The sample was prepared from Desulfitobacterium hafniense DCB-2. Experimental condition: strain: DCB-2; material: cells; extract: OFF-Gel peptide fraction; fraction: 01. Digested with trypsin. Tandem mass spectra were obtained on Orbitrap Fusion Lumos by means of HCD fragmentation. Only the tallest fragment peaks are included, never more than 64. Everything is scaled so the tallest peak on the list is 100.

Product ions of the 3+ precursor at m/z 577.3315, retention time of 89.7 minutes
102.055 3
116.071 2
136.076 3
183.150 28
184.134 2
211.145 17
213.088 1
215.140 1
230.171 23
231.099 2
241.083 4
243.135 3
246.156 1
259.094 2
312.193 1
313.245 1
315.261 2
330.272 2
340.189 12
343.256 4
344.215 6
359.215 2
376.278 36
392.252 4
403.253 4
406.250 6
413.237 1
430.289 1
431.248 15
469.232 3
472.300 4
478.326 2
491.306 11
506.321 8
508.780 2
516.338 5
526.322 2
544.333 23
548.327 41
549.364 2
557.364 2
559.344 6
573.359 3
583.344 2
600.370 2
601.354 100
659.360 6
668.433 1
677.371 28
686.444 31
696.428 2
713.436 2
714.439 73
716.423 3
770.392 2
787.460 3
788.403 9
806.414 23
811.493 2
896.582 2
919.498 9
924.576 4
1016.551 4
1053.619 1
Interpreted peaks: y1 = 376.278 | y2 = 491.306 | y2++ = 246.156 | y3 = 548.327 | y4 = 677.371 | y5 = 806.414 | y6 = 919.498 | y7 = 1016.551 | y7++ = 508.780 | b1 = 344.215 | b2 = 431.248 | b3 = 544.333 | b4 = 601.354 | b5 = 714.439 | b6 = 811.493 | b7 = 924.576 | b8 = 1053.619 | y4-H2O = 659.360 | y5-H2O = 788.403 | b2-H2O = 413.237 | b3-H2O = 526.322 | b4-H2O = 583.344 | b5-H2O = 696.428 | a2 = 403.253 | a3 = 516.338 | a4 = 573.359 | a5 = 686.444 | a7 = 896.582 | internal-LP-CO = 183.150 | internal-LP = 211.145 | internal-LE-CO = 215.140 | internal-EE-CO = 231.099 | internal-EE-H2O = 241.083 | internal-LE = 243.135 | internal-EE = 259.094 | internal-PLE = 340.189 | internal-PLEE = 469.232 | immonium E = 102.055 | intact tag = 230.171
Putative peptide: [TMT6plex]-NSLGLPLEEGDK[TMT6plex] 0.99
Elemental formula: C70[13C]8H130N16[15N]2O25 | Monoisotopic mass: 1728.9664 Da | Explained intensity: 89% | Backbone bonds with an ion: 11 of 11 | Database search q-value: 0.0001 | Protein match: Penicillin-binding protein 1A (Dhaf_0235, B8G0N4) | Species: Desulfitobacterium hafniense